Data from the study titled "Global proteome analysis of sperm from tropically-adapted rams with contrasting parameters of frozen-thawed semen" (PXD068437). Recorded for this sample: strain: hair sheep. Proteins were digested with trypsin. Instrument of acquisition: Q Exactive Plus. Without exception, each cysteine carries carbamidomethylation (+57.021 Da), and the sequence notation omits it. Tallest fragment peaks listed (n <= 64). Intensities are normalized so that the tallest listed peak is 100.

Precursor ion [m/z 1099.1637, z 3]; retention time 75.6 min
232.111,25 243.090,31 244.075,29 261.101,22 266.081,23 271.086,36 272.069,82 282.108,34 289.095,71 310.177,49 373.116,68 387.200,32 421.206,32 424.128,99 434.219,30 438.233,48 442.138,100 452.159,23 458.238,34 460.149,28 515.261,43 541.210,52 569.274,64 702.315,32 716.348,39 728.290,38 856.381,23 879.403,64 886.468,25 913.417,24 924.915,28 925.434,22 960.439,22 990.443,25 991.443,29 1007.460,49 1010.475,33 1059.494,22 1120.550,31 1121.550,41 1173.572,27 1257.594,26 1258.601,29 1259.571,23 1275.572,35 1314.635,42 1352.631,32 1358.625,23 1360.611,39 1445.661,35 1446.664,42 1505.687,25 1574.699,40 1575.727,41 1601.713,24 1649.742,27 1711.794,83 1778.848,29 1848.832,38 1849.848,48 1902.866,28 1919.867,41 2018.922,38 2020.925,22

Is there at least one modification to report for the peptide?
No, there is none to report.

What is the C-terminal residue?
K, that is, lysine.

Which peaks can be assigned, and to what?
261.101 [a2+]; 271.086 [b2-H2O+]; 272.069 [b2-NH3+]; 289.095 [b2+]; 310.177 [y2+]; 373.116 [b3-NH3+]; 421.206 [y3-NH3+]; 438.233 [y3+]; 460.149 [b4-NH3+]; 569.274 [y4+]; 716.348 [y5+]; 856.381 [y13++]; 879.403 [y6+]; 924.915 [y14++]; 960.439 [y15++]; 990.443 [y7-NH3+]; 991.443 [b17++]; 1007.460 [y7+]; 1059.494 [y17++]; 1120.550 [y8+]; 1121.550 [y8+ iso1]; 1173.572 [y19++]; 1257.594 [y9+]; 1258.601 [y9+ iso1]; 1314.635 [y10+]; 1358.625 [b12-H2O+]; 1360.611 [y22++]; 1445.661 [y11+]; 1446.664 [y11+ iso1]; 1574.699 [y12+]; 1575.727 [y26-NH3++]; 1711.794 [y13+]; 1848.832 [y14+]; 1849.848 [y14+ iso1]; 1902.866 [y15-NH3+]; 1919.867 [y15+]; 2018.922 [y16+]

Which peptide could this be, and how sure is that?
QCTSVNMEDLVVAHHEMGHIQYFMQYK (confidence 99%)

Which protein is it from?
Angiotensin-converting enzyme (JEQ12_002624, A0A835ZYJ7), residues 989 to 1015 (not unique: other genes encoding it, 1).